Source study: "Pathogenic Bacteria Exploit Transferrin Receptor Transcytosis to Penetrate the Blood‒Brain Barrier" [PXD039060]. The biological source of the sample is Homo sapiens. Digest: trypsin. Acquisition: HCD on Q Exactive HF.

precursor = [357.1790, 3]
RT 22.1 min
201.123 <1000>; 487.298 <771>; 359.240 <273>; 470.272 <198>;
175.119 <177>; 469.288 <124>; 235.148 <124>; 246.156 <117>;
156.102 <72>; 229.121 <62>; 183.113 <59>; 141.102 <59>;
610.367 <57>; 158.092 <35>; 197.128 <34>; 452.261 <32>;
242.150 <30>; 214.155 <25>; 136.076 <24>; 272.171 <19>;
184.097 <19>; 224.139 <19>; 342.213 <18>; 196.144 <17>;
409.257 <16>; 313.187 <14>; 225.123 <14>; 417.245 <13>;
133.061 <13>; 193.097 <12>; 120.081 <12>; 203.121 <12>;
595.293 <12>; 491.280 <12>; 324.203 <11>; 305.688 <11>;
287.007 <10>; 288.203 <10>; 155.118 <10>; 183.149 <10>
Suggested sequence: no confident match
Observed mass: 1068.515 Da